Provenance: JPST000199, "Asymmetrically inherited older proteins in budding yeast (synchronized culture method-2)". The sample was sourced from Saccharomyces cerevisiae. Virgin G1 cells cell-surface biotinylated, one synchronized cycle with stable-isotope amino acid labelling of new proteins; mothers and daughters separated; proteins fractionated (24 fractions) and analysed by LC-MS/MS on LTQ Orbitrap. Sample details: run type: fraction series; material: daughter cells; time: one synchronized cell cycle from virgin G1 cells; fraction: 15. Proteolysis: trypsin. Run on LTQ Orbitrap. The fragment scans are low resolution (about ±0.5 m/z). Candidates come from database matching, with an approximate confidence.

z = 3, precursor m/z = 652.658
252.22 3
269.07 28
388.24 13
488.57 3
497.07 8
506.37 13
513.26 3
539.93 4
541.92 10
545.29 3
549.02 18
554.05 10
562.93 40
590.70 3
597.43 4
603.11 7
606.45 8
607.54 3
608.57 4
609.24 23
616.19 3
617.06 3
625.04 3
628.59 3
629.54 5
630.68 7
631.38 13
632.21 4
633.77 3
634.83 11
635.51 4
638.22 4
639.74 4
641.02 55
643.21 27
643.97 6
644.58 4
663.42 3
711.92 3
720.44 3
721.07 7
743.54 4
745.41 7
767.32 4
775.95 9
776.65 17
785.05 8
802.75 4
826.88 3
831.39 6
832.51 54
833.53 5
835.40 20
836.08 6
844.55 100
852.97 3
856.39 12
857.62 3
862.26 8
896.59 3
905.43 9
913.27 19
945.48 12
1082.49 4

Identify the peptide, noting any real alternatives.
MHLQDK(+6.02)DHISTMC(+57.02)LSK(+6.02) - 99%

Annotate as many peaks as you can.
513.26 [y4]; 745.41 [y6]; 832.51 [y7]; 945.48 [y8]; 1082.49 [y9]; 541.92 [y9²⁺]; 844.55 [y14²⁺]; 913.27 [y15²⁺]; 609.24 [y15³⁺]; 269.07 [b2]; 506.37 [b8²⁺]; 562.93 [b9²⁺]; 606.45 [b10²⁺]; 835.40 [y14-H2O²⁺]; 856.39 [b7-H2O]; 554.05 [b9-H2O²⁺]; 833.53 [y7 13C]